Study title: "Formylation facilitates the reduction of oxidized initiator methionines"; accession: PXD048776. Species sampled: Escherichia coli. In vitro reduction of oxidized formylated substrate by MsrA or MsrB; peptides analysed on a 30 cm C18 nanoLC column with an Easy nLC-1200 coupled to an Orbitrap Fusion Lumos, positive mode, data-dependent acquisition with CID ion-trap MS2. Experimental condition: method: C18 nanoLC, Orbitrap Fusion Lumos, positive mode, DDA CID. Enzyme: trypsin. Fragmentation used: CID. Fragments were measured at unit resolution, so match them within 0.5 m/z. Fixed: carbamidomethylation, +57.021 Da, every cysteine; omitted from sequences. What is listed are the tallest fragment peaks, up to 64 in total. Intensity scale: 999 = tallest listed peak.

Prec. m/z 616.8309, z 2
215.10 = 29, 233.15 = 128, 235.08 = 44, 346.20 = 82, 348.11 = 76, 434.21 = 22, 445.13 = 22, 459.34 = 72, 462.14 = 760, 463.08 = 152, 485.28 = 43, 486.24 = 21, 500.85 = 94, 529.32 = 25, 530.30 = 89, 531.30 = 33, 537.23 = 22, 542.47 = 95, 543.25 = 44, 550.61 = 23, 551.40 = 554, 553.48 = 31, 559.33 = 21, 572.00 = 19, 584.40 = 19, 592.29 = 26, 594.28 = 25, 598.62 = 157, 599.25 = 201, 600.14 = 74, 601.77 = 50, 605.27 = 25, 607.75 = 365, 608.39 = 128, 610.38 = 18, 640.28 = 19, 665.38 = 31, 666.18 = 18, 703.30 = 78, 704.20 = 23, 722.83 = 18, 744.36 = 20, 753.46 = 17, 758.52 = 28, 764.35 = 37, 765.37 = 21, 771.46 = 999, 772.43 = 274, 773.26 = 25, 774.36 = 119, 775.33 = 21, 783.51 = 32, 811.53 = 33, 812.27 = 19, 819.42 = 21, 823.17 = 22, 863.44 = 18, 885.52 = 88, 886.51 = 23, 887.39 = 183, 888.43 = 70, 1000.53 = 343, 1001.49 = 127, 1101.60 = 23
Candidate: SM(ox)LNPGSALLTL - confident
Molecular formula: C53H93N13O18S
Monoisotopic mass: 1231.6482 Da
Precursor error: -0.8 ppm
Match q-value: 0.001
Organism: Escherichia coli
Precursor neutral mass: 1231.647 Da
Stretches of unproven order: S1-M2, G6-S7
Matched peaks: 215.10 -> y2-18, 233.15 -> y2, 235.08 -> b2, 346.20 -> y3, 348.11 -> b3, 434.21 -> a4, 445.13 -> b4-17, 459.34 -> y4, 462.14 -> b4, 463.08 -> b4+i, 530.30 -> y5, 559.33 -> b5, 599.25 -> b6-17, 600.14 -> b6-17+i, 607.75 -> parent-18^2, 703.30 -> b7, 704.20 -> b7+i, 753.46 -> y8-18, 771.46 -> y8, 772.43 -> y8+i, 774.36 -> b8, 775.33 -> b8+i, 885.52 -> y9, 886.51 -> y9+i, 887.39 -> b9, 888.43 -> b9+i, 1000.53 -> b10, 1001.49 -> b10+i, 1101.60 -> b11